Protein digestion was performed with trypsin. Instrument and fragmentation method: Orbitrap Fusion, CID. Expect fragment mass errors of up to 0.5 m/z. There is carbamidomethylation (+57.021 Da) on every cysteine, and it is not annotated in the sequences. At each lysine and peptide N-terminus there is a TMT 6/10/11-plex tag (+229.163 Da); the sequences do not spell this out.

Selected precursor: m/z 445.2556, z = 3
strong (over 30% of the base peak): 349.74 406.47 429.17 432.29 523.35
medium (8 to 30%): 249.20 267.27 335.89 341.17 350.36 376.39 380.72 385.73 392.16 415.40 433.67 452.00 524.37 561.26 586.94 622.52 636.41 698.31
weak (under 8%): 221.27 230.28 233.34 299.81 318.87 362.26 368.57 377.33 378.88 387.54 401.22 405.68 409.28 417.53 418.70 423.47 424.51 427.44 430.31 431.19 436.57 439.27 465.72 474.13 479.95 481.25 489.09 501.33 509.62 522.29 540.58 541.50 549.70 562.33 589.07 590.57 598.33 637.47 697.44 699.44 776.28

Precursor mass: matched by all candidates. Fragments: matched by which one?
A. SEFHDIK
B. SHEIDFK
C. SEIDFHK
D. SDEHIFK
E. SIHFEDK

The peptide is SDEHIFK (D).

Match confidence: 0.99
Fragment matches:
y2	523.35
b4++	349.74
b2	432.29
b5++	406.47
y3	636.41
b4	698.31
y1	376.39
b3	561.26
y2 isotope	524.37
y5++	452.00
y3 isotope	637.47
b4 isotope	699.44
y1 isotope	377.33
b3 isotope	562.33